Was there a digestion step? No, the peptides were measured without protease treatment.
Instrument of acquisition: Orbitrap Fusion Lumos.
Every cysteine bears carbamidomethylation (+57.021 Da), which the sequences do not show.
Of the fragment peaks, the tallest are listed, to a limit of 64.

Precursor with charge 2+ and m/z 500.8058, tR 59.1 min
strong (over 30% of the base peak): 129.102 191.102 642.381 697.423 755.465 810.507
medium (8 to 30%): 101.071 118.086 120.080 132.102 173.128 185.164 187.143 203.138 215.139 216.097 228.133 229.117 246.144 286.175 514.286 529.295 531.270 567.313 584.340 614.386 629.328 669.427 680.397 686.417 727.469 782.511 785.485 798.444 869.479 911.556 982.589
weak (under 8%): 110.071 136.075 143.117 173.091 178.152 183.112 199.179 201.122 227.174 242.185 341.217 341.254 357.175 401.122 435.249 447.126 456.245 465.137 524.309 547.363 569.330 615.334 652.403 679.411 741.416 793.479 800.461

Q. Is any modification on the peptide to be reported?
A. No, none to report.

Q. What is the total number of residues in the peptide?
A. 9 amino acid residues.

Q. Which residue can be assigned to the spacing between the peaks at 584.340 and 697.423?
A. Peak-to-peak difference 113.083; matches leucine or isoleucine (L/I), residue mass 113.084.

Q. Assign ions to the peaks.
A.
mz,ion
191.102,y2+
242.185,b2+
341.254,b3+
584.340,b5+
697.423,b6+
810.507,b7+
911.556,b8+
173.091,y2-H2O+
286.175,y3-H2O+
514.286,y5-NH3+
741.416,y7-H2O+
567.313,b5-NH3+
679.411,b6-H2O+
680.397,b6-NH3+
793.479,b7-NH3+
669.427,a6+
782.511,a7+
341.217,int(NLL)
357.175,int(ENL)
456.245,int(LVEN)

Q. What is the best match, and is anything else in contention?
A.
1) KLVENLLTA 0.99

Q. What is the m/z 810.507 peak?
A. The peak at m/z 810.507 is assigned to b7+, which represents the first 7 residues (KLVENLL), charge 1+.

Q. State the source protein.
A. Ral guanine nucleotide dissociation stimulator-like 1 (RGL1, Q9NZL6, Homo sapiens), residues 76 to 84.

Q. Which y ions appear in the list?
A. y2.

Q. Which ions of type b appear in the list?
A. b2, b3, b5, b6, b7 and b8.